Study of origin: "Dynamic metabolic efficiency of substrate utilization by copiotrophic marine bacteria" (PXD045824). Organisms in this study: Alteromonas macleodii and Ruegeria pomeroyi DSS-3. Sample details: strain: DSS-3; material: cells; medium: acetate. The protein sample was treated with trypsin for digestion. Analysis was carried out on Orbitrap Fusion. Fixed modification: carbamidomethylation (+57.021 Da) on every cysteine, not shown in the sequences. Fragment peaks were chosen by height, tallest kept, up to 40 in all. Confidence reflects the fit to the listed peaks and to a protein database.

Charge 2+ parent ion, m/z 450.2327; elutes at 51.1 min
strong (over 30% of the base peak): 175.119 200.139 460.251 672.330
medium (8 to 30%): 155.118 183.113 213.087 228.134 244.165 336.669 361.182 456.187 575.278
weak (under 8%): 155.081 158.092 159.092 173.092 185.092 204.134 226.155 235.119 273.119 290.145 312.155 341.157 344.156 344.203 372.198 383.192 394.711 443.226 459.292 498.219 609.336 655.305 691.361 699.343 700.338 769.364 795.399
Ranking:
* NIPDVADR, probability 99%
Modified residues: none | Molecular formula: C37H62N12O14 | Calculated mass: 898.4508 Da | Explained intensity: 75% | Backbone bonds with an ion: 6 of 7 | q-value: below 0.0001 | Measured neutral mass: 898.451 Da | Order not shown by the fragments: N1-I2
Fragment ions: y1 = 175.12; y2 = 290.15; y3 = 361.18; y4 = 460.25; y5 = 575.28; y6 = 672.33; y6 2+ = 336.67; b2 = 228.13; y1-NH3 = 158.09; y2-NH3 = 273.12; y3-NH3 = 344.16; y4-NH3 = 443.23; y6-NH3 = 655.31; a2 = 200.14; internal PD-CO = 185.09; internal PD = 213.09; internal PDV = 312.16; internal PDVA = 383.19; internal PDVAD = 498.22